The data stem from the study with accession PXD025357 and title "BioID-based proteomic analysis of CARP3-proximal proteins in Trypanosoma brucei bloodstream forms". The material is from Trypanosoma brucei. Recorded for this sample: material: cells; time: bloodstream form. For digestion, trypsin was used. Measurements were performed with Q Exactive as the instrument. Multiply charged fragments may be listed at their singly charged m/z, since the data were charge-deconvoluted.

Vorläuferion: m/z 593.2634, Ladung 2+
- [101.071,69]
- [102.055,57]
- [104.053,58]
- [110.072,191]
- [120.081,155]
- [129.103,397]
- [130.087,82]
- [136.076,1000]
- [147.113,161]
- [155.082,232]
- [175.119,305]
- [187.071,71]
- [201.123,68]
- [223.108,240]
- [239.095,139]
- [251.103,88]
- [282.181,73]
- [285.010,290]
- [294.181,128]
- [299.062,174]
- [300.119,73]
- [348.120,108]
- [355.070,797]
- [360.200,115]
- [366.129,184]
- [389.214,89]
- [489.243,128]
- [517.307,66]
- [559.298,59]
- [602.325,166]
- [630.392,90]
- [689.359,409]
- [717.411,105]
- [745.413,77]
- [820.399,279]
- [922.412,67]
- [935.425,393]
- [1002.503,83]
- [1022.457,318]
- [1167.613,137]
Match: YSDMSLEANR
Match confidence: 99%
Modifications: none
Molecular formula: C48H76N14O19S
Intensity explained: 51%
Backbone bonds with an ion: 8 of 9
From protein: Intraflagellar transport protein IFT88, putative (Tb11.55.0006, Q386Y0)
Residues: 473-482
Protein's organism: Trypanosoma brucei
Observed mass: 1184.512 Da
Stretches of unproven order: A8-N9
Fragment annotation:
- [101.071,69] unassigned
- [102.055,57] imm(E)
- [104.053,58] imm(M)
- [110.072,191] unassigned
- [120.081,155] unassigned
- [129.103,397] unassigned
- [130.087,82] unassigned
- [136.076,1000] imm(Y)
- [147.113,161] unassigned
- [155.082,232] unassigned
- [175.119,305] y1
- [187.071,71] unassigned
- [201.123,68] SL internal
- [223.108,240] a2
- [239.095,139] unassigned
- [251.103,88] b2
- [282.181,73] unassigned
- [285.010,290] unassigned
- [294.181,128] unassigned
- [299.062,174] unassigned
- [300.119,73] unassigned
- [348.120,108] b3-H2O
- [355.070,797] unassigned
- [360.200,115] y3
- [366.129,184] b3
- [389.214,89] unassigned
- [489.243,128] y4
- [517.307,66] unassigned
- [559.298,59] unassigned
- [602.325,166] y5
- [630.392,90] unassigned
- [689.359,409] y6
- [717.411,105] unassigned
- [745.413,77] unassigned
- [820.399,279] y7
- [922.412,67] unassigned
- [935.425,393] y8
- [1002.503,83] unassigned
- [1022.457,318] y9
- [1167.613,137] unassigned